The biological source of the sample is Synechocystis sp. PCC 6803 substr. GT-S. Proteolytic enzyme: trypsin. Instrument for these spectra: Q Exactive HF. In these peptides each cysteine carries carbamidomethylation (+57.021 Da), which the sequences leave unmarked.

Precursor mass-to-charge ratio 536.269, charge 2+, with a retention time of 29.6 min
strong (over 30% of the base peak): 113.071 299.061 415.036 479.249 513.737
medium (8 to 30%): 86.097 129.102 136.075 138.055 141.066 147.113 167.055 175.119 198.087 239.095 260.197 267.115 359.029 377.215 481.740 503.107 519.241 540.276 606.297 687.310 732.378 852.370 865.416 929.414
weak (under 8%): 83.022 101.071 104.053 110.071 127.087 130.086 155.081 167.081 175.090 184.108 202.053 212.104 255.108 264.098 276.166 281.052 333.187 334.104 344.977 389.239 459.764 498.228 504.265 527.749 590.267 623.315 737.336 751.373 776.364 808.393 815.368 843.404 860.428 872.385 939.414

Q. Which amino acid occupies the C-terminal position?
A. Residue: lysine (K).

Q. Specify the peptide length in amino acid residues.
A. Residue count: 9.

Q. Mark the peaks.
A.
y1 +K: 147.113
y2 +I: 260.197
y3 +E: 389.239
y4 +D: 504.265
y6 +DI: 732.378
y7 +Q: 860.428
y8++ +P: 479.249
b2 +NP: 212.104
y1-H2O: 129.102
y1-NH3: 130.086
y7-NH3: 843.404
a2: 184.108
imm L/I: 86.097
imm Q: 101.071

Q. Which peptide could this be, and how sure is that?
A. NPQDIDEIK, 99%

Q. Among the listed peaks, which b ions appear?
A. b2.

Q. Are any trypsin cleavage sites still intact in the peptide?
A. Count: 0.

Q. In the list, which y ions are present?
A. y1, y2, y3, y4, y6, y7 and y8.

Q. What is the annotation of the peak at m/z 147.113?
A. m/z 147.113 is due to y1, that is, the last residue (K), charge 1+.